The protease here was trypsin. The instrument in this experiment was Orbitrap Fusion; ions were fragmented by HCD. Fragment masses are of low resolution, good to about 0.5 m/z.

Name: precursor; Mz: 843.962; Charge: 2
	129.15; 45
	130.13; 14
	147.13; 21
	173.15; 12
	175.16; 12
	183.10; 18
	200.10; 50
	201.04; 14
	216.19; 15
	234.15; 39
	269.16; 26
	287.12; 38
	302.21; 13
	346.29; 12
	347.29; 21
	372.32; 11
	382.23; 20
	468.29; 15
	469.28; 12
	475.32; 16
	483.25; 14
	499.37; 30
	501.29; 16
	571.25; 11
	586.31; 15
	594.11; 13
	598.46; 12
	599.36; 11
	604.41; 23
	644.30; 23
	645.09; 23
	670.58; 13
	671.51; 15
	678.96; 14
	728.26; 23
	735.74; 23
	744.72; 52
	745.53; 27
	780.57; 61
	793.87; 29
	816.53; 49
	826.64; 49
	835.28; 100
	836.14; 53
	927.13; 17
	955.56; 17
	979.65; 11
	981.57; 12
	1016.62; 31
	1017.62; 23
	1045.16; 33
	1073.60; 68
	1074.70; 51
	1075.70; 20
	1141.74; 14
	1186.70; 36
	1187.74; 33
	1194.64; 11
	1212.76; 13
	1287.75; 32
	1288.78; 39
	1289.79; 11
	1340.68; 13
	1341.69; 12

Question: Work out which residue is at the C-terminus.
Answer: K (lysine).

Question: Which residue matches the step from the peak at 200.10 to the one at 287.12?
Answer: The gap amounts to 87.02; the matching residue is serine (S) at residue mass 87.03.

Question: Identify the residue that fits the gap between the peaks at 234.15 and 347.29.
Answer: A gap of 113.14 fits leucine or isoleucine (L/I), residue mass 113.08.

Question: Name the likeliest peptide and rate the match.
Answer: AQSLTLGHFKEQLSK
How sure: 99%

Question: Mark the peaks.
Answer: y1-H2O 129.15; y1 147.13; b2-NH3 183.10; b2 200.10; y2-H2O 216.19; y2 234.15; b3-H2O 269.16; b3 287.12; y3 347.29; a4 372.32; b4-H2O 382.23; y4 475.32; b5-H2O 483.25; b5 501.29; y5-H2O or a6 586.31; y10(2+) 594.11; y5 604.41; y11(2+) 644.30; y13(2+) 744.72; prec-H2O(2+) 835.28; b9 955.56; y8 1016.62; y8 iso1 1017.62; y9 1073.60; y9 iso1 1074.70; y10 1186.70; y10 iso1 1187.74; b11-H2O 1194.64; b11 1212.76; y11 1287.75; b12 1340.68; b12 iso1 1341.69

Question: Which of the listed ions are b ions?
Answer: b2, b3, b5, b9, b11 and b12.

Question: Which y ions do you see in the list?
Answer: y1, y2, y3, y4, y5, y8, y9, y10, y11 and y13.

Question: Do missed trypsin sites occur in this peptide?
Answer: 1 (after K10).

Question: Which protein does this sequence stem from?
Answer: Axin-2 (Axin2, O88566), residues 780 to 794.